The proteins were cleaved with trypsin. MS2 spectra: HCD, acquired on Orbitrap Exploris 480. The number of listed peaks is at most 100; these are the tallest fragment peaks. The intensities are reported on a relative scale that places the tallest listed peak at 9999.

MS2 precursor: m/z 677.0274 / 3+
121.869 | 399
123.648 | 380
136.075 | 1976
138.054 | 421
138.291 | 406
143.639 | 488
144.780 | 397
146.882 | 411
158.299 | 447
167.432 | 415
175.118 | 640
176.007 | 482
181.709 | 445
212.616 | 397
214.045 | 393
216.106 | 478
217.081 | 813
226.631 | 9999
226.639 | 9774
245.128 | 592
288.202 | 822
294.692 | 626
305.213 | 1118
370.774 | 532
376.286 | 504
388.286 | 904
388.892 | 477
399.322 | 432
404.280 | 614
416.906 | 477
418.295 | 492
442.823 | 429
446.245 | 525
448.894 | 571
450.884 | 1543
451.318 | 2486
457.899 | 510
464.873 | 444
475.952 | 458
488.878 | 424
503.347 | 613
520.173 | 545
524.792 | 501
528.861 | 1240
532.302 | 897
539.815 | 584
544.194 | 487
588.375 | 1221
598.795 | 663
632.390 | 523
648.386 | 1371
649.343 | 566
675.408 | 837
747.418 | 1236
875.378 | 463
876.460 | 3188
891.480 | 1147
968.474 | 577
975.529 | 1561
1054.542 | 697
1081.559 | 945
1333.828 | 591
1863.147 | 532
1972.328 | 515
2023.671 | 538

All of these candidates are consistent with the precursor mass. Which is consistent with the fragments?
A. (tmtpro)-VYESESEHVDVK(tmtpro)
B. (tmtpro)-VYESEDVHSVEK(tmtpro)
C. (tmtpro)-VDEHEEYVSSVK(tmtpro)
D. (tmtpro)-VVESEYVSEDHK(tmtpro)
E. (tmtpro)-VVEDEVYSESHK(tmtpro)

(tmtpro)-VVEDEVYSESHK(tmtpro), choice E.

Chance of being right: 99%
Annotated peaks: {"imm(Y)": 136.075, "y2^2": 294.692, "intact tag": 305.213, "a1": 376.286, "b1": 404.280, "y5^2": 446.245, "y1": 451.318, "b2": 503.347, "y2": 588.375, "b3": 632.390, "y3": 675.408, "b4": 747.418, "b5": 876.460, "y5": 891.480, "b6": 975.529, "y6": 1054.542}